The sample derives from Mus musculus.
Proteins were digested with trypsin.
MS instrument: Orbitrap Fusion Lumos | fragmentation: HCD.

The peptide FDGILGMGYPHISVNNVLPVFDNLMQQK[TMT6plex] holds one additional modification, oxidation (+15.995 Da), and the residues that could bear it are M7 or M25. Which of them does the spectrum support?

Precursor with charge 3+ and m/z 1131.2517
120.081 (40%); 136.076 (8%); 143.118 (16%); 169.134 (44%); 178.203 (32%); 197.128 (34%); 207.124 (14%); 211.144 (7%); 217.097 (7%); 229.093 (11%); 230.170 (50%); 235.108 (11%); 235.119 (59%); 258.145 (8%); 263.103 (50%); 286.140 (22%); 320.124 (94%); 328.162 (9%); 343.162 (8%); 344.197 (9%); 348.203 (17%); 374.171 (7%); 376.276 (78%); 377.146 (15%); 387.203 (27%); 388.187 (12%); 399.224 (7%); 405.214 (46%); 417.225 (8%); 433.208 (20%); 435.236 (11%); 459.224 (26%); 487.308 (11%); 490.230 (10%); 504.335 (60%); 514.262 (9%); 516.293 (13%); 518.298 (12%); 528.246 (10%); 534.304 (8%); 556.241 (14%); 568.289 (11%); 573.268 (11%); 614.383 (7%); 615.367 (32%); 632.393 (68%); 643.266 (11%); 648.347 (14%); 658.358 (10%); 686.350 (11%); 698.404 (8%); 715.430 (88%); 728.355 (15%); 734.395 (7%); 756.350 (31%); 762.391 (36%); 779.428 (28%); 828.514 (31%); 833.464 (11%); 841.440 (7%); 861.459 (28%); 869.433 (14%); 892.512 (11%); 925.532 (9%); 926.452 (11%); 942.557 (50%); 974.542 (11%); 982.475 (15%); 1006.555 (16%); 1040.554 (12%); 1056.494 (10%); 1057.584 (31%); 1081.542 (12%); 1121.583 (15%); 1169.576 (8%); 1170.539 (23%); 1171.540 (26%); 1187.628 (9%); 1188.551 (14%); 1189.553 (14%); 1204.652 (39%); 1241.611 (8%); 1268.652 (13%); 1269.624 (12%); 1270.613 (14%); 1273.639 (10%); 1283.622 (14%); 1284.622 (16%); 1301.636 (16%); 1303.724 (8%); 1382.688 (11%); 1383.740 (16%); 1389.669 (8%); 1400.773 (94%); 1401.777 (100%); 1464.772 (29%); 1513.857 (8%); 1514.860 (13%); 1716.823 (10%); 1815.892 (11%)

The site turns out to be M25: FDGILGMGYPHISVNNVLPVFDNLM[Oxidation]QQK[TMT6plex]. y4 at 779.428, b12 at 1301.636 and y10 at 1464.772 will fit M25 but will not fit M7.

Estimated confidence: 0.99
Ion assignments: 376.276 y1, 504.335 y2, 632.393 y3, 779.428 y4, 892.512 y5, 1006.555 y6, 1121.583 y7, 1268.652 y8, 1464.772 y10, 263.103 b2, 320.124 b3, 433.208 b4, 1188.551 b11, 1301.636 b12, 487.308 y2-17, 614.383 y3-18, 615.367 y3-17, 715.430 y4-64, 828.514 y5-64, 942.557 y6-64, 1057.584 y7-64, 1204.652 y8-64, 1303.724 y9-64, 1400.773 y10-64, 1513.857 y11-64, 1170.539 b11-18, 1283.622 b12-18, 1241.611 b23-18^2, 235.108 a2, 405.214 a4, 1273.639 a12, 286.140 int DGI, 328.162 int VNN, 343.162 int DNL, 344.197 int PVF, 348.203 int PHI, 377.146 int FDN, 399.224 int DGIL, 435.236 int PHIS, 459.224 int PVFD, 490.230 int FDNL, 534.304 int PHISV, 573.268 int PVFDN, 648.347 int PHISVN, 686.350 int PVFDNL, 120.081 immonium F, 136.076 immonium Y, 230.170 intact tag, 1171.540 b11-18 13C, 1189.553 b11 13C, 1284.622 b12-18 13C, 1401.777 y10-64 13C, 1514.860 y11-64 13C